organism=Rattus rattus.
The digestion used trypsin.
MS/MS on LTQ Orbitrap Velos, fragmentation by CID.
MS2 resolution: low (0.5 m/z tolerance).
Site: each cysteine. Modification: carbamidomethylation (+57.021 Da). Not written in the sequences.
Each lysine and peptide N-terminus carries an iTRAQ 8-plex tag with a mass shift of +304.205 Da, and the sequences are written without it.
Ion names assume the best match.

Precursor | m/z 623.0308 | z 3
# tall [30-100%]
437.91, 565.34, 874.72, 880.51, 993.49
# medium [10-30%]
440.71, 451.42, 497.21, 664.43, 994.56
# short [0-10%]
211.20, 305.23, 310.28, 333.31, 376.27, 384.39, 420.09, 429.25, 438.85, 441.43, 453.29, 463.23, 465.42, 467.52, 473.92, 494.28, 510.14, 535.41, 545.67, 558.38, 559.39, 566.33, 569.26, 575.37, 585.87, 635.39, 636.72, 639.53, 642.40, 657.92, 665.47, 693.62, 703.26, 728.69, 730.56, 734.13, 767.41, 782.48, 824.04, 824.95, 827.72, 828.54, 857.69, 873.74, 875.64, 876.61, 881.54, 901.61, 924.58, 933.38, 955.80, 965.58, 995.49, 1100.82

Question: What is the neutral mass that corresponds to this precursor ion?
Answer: In daltons, 1866.071, from (m/z − 1.00728) × 3.

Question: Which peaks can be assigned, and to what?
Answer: 451.42 y1 +K, 565.34 y2 +N, 664.43 y3 +V, 874.72 y5 +PL, 437.91 y5²⁺, 1100.82 y7 +LI, 767.41 b4, 880.51 b5 +L, 440.71 b5²⁺, 993.49 b6 +I, 497.21 b6²⁺, 566.33 y2 M+1, 665.47 y3 M+1, 875.64 y5 M+1, 881.54 b5 M+1, 994.56 b6 M+1

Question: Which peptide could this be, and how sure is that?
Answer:
1. GM[+15.9949]EELIPLVNK | 99%

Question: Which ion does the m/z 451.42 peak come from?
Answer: The ion y1 gives the peak at m/z 451.42; it corresponds to the last residue (K), charge 1+.

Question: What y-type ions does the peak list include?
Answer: y1, y2, y3, y5 and y7.

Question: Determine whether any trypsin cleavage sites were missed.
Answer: No.